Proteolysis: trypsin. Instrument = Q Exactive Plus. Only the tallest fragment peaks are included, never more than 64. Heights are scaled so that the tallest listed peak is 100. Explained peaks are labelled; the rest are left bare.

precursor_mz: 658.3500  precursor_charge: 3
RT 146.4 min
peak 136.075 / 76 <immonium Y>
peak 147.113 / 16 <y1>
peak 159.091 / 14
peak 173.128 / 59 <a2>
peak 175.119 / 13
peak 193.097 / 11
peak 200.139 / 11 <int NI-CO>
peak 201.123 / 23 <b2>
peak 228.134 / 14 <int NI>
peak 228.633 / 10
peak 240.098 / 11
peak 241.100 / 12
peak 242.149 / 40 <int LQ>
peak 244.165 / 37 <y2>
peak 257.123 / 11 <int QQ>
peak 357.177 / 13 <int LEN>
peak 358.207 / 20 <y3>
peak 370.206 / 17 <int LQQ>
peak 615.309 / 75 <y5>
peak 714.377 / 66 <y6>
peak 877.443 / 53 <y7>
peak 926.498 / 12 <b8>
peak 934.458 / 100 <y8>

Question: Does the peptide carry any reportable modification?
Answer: The answer is no.

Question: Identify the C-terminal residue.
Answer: K (lysine).

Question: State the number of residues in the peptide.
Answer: 17 residues long.

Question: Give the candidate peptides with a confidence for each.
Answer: SILQQLENIGYVEQNPK [confident, 99%]

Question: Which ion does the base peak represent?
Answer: m/z 934.458 corresponds to y8, i.e. the last 8 residues (GYVEQNPK), charge 1+.